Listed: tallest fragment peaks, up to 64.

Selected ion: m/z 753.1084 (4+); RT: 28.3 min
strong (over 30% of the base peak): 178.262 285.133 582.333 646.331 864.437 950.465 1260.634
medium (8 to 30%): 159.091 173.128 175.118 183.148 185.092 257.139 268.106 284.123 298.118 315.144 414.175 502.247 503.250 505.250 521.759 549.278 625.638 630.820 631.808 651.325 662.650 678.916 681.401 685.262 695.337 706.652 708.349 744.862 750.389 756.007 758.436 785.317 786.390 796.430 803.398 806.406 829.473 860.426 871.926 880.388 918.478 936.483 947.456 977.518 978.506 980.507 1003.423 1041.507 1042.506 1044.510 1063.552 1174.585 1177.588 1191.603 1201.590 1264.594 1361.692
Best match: FHEAQDGFAIHGINHAGVTM(ox)DVPAM(ox)VGR
Match probability: 90%
Molecular formula: C130H197N39O40S2
Theoretical neutral mass: 3008.4021 Da
Backbone bonds with an ion: 10 of 27
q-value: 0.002
Residues the ladder does not order: F1-H2, A4-G7, F8-A9, H11-A16, G17-M20, D21-V22, A24-G27
Ions assigned: 646.331 [y6+], 582.333 [y6-CH4SO+], 285.133 [b2+], 175.118 [y1+], 414.175 [b3+], 1003.423 [b9+], 681.401 [y7-CH4SO+], 1044.510 [y10-CH4SO+], 796.430 [y8-CH4SO+], 947.456 [y18++], 257.139 [a2+], 1264.594 [y12+], 785.317 [b7+], 860.426 [y8+], 549.278 [y5+]

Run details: The enzyme used for digestion was trypsin. MS2 spectra: HCD, acquired on Orbitrap Fusion Lumos.